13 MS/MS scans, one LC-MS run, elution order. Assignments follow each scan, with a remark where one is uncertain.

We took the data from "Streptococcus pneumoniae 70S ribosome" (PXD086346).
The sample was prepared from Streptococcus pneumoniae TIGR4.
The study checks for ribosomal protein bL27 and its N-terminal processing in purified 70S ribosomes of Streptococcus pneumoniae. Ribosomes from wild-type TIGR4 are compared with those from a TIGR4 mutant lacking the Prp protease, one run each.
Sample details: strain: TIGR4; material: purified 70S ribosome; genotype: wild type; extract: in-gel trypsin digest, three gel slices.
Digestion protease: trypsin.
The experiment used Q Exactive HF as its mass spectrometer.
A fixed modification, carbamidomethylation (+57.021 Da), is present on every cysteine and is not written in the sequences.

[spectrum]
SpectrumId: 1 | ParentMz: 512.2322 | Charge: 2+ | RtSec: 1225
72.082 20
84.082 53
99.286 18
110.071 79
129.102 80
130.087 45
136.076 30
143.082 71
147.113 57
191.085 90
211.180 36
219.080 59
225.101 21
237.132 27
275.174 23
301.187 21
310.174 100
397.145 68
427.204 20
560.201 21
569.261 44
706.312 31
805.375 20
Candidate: SMVHSGDYK
Reliability: confident, 99%
Precursor mass error: +0.7 ppm
Bonds covered: 5 of 8
Organism: Streptococcus pneumoniae
Observed mass: 1022.450 Da
Identified fragments: 72.082 V immonium, 84.082 K-NH3 immonium, 110.071 H immonium, 129.102 y1-H2O, 130.087 y1-NH3, 136.076 Y immonium, 147.113 y1, 191.085 a2, 219.080 b2, 237.132 internal VH, 310.174 y2, 397.145 internal HSGD, 569.261 y5, 706.312 y6, 805.375 y7

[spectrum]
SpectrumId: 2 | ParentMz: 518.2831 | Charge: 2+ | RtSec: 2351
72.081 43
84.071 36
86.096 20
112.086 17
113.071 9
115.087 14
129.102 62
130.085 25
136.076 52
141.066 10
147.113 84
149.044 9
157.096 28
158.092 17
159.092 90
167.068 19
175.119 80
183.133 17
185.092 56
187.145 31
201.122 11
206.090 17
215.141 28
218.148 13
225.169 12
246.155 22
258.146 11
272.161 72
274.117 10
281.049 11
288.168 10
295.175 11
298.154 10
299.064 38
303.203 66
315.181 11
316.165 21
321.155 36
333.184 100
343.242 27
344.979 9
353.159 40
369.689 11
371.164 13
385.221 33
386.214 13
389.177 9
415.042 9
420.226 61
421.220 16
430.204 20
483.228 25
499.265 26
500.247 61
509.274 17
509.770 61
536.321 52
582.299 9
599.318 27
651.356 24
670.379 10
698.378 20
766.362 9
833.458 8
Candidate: RLDN(+0.98)VVYR
Reliability: confident, 99%
Precursor mass error: +0.7 ppm
Bonds covered: 6 of 7
Organism: Streptococcus pneumoniae
Observed mass: 1034.552 Da
Identified fragments: 72.081 V immonium, 86.096 L/I immonium, 112.086 R-NH3 immonium, 136.076 Y immonium, 158.092 y1-NH3, 175.119 y1, 321.155 y2-NH3, 385.221 b3, 420.226 y3-NH3, 483.228 b4-NH3, 500.247 b4, 509.274 precursor-H2O++, 509.770 precursor-NH3++, 536.321 y4, 582.299 b5-NH3, 599.318 b5, 651.356 y5, 698.378 b6, 766.362 y6

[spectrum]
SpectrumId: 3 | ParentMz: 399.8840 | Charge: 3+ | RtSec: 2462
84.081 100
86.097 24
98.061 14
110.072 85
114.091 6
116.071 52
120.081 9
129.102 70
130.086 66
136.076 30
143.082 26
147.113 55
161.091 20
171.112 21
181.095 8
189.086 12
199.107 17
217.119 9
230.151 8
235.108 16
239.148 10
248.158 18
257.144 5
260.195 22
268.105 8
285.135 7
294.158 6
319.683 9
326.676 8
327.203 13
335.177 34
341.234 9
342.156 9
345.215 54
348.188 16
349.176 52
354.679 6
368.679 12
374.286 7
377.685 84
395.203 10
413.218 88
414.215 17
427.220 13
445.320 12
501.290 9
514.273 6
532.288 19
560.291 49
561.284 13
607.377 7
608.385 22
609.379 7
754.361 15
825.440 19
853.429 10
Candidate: (+42.01)-VRDFHGVPTK
Reliability: fairly confident, 85%
Precursor mass error: -0.0 ppm
Bonds covered: 7 of 9
Organism: Streptococcus pneumoniae
Observed mass: 1196.630 Da
Identified fragments: 84.081 K-NH3 immonium, 110.072 H immonium, 114.091 a1, 116.071 y2-NH3++, 120.081 F immonium, 129.102 y1-H2O, 130.086 y1-NH3, 147.113 y1, 171.112 internal PT-CO, 181.095 internal PT-H2O, 199.107 internal PT, 230.151 y2-H2O, 248.158 y2, 285.135 internal FH, 294.158 internal HGV, 319.683 y6++, 327.203 y3-H2O, 342.156 internal FHG, 345.215 y3, 349.176 b5++, 368.679 b6-H2O++, 377.685 b6++, 395.203 b3-H2O, 413.218 b3, 427.220 b7++, 532.288 a4, 560.291 b4, 754.361 b6, 825.440 a7, 853.429 b7

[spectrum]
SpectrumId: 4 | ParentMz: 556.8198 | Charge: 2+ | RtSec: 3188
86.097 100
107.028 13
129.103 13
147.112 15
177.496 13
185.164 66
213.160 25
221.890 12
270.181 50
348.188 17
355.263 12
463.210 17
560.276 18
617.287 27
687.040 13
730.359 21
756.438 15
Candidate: IVGLLGPN(+0.98)GSGK
Reliability: confident, 98%
Precursor mass error: +1.2 ppm
Bonds covered: 8 of 11
Organism: Streptococcus pneumoniae
Observed mass: 1111.625 Da
Identified fragments: 86.097 L/I immonium, 129.103 y1-H2O, 147.112 y1, 185.164 a2, 213.160 b2, 270.181 b3, 348.188 y4, 463.210 y5, 560.276 y6, 617.287 y7, 730.359 y8

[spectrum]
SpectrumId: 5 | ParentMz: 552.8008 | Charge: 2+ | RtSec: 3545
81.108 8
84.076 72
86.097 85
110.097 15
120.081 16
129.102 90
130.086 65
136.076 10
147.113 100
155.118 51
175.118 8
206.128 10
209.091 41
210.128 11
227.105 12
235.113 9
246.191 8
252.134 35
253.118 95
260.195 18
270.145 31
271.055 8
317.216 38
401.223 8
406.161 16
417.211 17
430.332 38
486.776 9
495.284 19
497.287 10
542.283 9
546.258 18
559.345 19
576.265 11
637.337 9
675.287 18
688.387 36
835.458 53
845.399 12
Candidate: (+26.02)-DKFEELGLK
Reliability: fairly confident, 90%
Precursor mass error: +0.7 ppm
Bonds covered: 7 of 8
Organism: Streptococcus pneumoniae
Observed mass: 1103.587 Da
Identified fragments: 86.097 L/I immonium, 120.081 F immonium, 129.102 y1-H2O, 130.086 y1-NH3, 147.113 y1, 252.134 b2-H2O, 253.118 b2-NH3, 260.195 y2, 270.145 b2, 317.216 y3, 406.161 internal FEE, 417.211 b3, 546.258 b4, 559.345 y5, 675.287 b5, 688.387 y6, 835.458 y7, 845.399 b7

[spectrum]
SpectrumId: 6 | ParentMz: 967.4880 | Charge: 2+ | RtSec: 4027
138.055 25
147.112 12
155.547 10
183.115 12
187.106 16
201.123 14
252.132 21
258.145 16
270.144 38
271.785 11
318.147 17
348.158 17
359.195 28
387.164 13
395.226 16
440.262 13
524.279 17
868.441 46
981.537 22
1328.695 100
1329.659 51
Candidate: VTSVAM(+15.99)PSYIGSSLEFTK picked at isotope +1
Reliability: fairly confident, 90%
Bonds covered: 7 of 17
Organism: Streptococcus pneumoniae
Observed mass: 1932.961 Da (M+1 peak)
Identified fragments: 147.112 y1, 183.115 b2-H2O, 187.106 internal SV, 201.123 b2, 258.145 internal SVA, 270.144 b3-H2O, 318.147 internal VAM(+15.99), 348.158 internal PSY, 359.195 internal TSVA, 395.226 y3, 524.279 y4, 868.441 y8, 981.537 y9, 1328.695 y12

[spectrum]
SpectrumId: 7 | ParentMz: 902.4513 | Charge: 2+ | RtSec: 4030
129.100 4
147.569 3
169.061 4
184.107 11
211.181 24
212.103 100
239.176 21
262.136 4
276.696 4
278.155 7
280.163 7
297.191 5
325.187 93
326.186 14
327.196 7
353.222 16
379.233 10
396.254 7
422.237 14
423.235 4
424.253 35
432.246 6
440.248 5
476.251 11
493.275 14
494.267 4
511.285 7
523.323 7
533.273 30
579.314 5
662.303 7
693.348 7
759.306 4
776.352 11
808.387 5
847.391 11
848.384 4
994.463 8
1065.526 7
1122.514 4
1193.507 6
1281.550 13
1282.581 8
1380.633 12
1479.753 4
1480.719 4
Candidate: (+26.02)-ANLVVSEAFANEGPTMK
Reliability: fairly confident, 90%
Precursor mass error: +0.4 ppm
Bonds covered: 10 of 16
Organism: Streptococcus pneumoniae
Observed mass: 1802.888 Da
Identified fragments: 129.100 y1-H2O, 184.107 a2, 212.103 b2, 278.155 y2, 297.191 a3, 325.187 b3, 424.253 b4, 476.251 y4, 523.323 b5, 533.273 y5, 776.352 y7, 847.391 y8, 994.463 y9, 1380.633 y13

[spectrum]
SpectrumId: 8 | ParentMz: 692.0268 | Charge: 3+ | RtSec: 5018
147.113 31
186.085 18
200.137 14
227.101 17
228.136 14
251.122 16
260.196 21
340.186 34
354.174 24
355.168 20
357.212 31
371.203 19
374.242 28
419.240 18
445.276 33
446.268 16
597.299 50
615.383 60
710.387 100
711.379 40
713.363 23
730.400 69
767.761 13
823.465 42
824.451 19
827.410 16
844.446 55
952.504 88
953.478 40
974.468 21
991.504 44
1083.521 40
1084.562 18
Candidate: KGANPELIEMFNN(+0.98)GLANLK
Reliability: confident, 98%
Precursor mass error: +1.0 ppm
Bonds covered: 13 of 18
Organism: Streptococcus pneumoniae
Observed mass: 2073.059 Da
Identified fragments: 147.113 y1, 186.085 internal AN, 200.137 internal NL-CO, 227.101 internal PE, 228.136 internal NL, 260.196 y2, 340.186 internal PEL, 354.174 b4-NH3, 357.212 y3-NH3, 371.203 b4, 374.242 y3, 445.276 y4, 597.299 b6, 615.383 y6, 710.387 b7, 730.400 y7, 823.465 b8, 827.410 y8-NH3, 844.446 y8, 952.504 b9, 991.504 y9

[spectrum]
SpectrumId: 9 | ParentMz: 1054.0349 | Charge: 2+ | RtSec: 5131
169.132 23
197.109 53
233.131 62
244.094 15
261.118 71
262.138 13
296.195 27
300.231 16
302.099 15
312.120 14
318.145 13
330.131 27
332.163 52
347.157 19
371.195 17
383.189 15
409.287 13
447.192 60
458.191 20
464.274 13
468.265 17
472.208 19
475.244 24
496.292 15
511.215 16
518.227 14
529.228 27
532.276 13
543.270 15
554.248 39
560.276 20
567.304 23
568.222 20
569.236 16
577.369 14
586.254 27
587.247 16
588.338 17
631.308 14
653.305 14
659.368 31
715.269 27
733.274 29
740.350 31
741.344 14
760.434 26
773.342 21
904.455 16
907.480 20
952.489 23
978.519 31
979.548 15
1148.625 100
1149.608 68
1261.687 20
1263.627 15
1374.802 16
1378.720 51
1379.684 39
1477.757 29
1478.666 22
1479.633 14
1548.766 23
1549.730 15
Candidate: (+42.01)-TADQAGM(+15.99)IIPVVISVYEDK
Reliability: fairly confident, 90%
Precursor mass error: -0.1 ppm
Bonds covered: 12 of 18
Organism: Streptococcus pneumoniae
Observed mass: 2106.055 Da
Identified fragments: 262.138 y2, 312.120 b3-H2O, 330.131 b3, 458.191 b4, 511.215 b5-H2O, 529.228 b5, 554.248 y4, 586.254 b6, 653.305 y5, 715.269 b7-H2O, 733.274 b7, 740.350 y6, 952.489 y8, 1148.625 y10, 1261.687 y11, 1374.802 y12

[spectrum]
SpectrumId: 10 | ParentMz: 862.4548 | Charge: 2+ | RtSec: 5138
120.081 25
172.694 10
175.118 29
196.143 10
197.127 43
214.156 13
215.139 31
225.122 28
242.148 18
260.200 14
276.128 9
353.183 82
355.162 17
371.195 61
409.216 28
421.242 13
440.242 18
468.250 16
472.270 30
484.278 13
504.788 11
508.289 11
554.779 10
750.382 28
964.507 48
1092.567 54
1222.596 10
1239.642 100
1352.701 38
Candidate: ELQIFQTLNQVYAR picked at isotope +1
Reliability: fairly confident, 90%
Bonds covered: 8 of 13
Organism: Streptococcus pneumoniae
Observed mass: 1722.895 Da (M+1 peak)
Identified fragments: 120.081 F immonium, 175.118 y1, 214.156 internal LQ-CO, 215.139 a2, 225.122 b2-H2O, 242.148 internal LQ, 353.183 b3-H2O, 371.195 b3, 409.216 y3, 484.278 b4, 508.289 y4, 750.382 y6, 964.507 y8, 1092.567 y9, 1239.642 y10

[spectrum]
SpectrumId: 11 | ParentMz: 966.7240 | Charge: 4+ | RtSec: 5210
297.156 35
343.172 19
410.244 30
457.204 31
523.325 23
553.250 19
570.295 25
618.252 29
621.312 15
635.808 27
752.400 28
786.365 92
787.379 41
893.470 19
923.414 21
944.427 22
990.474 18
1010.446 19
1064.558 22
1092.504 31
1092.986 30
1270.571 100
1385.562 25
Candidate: DLNNLSLPQLALLAGM(+15.99)PQAPNQYDPYSHPEAAQDR
Reliability: doubtful, 35%
Close rivals: DLNNLSLPQLALLAGM(+15.99)PQAPNKYDPYSHPEAAQDR (doubtful, 20%)
Observed mass: 3862.867 Da
Identified fragments, taking the likeliest candidate: 297.156 internal PQA, 457.204 b4, 523.325 internal PQLAL, 570.295 b5, 618.252 internal PNQYD, 752.400 b7-H2O, 786.365 y7, 944.427 y16++, 1010.446 y9, 1092.504 y19++, 1270.571 y11

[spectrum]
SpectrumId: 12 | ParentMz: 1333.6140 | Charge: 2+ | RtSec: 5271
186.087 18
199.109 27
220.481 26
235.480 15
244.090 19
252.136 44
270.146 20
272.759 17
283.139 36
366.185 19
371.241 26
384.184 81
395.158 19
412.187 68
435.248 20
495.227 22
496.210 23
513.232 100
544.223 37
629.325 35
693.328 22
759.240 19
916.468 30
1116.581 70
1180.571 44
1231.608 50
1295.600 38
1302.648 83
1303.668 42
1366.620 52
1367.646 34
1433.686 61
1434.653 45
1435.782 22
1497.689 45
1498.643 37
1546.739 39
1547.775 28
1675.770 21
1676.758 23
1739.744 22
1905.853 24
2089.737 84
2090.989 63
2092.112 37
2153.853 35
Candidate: TPANEPSTEELMADSLSTVEEIM(+15.99)R
Reliability: leaning, 80%
Close rivals: TPANEPSAEELMTDSLSTVEEIM(+15.99)R (doubtful, 10%)
Observed mass: 2665.213 Da
Identified fragments, taking the likeliest candidate: 199.109 b2, 252.136 b3-H2O, 270.146 b3, 283.139 internal PAN, 371.241 y3-CH4SO, 384.184 b4, 495.227 b5-H2O, 496.210 b5-NH3, 513.232 b5, 544.223 internal PSTEE, 629.325 y5-CH4SO, 693.328 y5, 916.468 y8-CH4SO, 1180.571 y10, 1295.600 y11, 1302.648 y12-CH4SO, 1433.686 y13-CH4SO, 1497.689 y13

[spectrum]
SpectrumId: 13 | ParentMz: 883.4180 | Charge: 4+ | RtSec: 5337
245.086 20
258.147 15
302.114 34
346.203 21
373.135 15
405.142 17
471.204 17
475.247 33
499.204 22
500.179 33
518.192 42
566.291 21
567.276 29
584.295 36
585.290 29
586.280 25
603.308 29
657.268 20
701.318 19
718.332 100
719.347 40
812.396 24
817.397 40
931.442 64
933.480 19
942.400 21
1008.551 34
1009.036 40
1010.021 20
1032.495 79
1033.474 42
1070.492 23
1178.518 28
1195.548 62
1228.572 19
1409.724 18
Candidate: EVINQVEEETGYNLLTTGMDVYTNVDQEAQK
Reliability: fairly confident, 90%
Precursor mass error: +0.6 ppm
Bonds covered: 11 of 30
Observed mass: 3529.643 Da
Identified fragments: 258.147 y2-NH3, 346.203 y3, 373.135 internal DQE, 405.142 internal TGMD, 475.247 y4, 566.291 b5-H2O, 567.276 b5-NH3, 584.295 b5, 585.290 y5-H2O, 586.280 y5-NH3, 603.308 y5, 718.332 y6, 817.397 y7, 931.442 y8, 1032.495 y9, 1070.492 b9, 1178.518 y10-NH3, 1195.548 y10, 1228.572 b11